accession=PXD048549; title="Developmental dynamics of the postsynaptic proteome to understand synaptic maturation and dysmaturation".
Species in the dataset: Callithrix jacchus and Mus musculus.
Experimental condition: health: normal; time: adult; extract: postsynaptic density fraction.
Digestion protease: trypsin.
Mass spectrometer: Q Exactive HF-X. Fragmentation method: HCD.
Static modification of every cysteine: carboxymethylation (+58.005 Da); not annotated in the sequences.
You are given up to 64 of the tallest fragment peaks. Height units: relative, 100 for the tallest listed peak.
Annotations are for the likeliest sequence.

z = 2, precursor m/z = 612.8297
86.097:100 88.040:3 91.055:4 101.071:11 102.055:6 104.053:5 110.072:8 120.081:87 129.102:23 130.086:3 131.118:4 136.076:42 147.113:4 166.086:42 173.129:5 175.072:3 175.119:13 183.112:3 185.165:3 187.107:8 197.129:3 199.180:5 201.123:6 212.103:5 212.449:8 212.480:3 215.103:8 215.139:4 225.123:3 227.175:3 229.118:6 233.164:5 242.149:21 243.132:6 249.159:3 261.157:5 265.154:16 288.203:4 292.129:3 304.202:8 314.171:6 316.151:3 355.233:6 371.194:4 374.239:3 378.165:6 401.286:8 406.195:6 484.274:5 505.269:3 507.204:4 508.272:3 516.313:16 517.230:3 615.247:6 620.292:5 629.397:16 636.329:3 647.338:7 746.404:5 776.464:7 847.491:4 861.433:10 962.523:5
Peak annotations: y1 +F (166.086); y2 +V (265.154); b2 +LQ (242.149); b3 +L (355.233); b4 +E (484.274); b5 +Y (647.338); b6 +V (746.404); b7 +D (861.433); b2-NH3 (225.123); int VD-CO (187.107); int VD (215.103); int LE-CO (215.139); int LE (243.132); int VDV (314.171); int QLE (371.194); int YVD (378.165); int LEY (406.195); int EYVD (507.204); Imm-L/I (86.097); Imm-D (88.040); Imm-Q (101.071); Imm-E (102.055); Imm-F (120.081); Imm-Y (136.076)
Peptide candidates: {"LQLEYVDVVF": 0.99}
Chemical formula: C59H89N11O17; Calculated mass: 1223.6438 Da; Backbone bonds with an ion: 8 of 9; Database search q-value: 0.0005; Measured neutral mass: 1223.645 Da; Peptide ends: one end was not made by the enzyme; Residues the ladder does not order: L1-Q2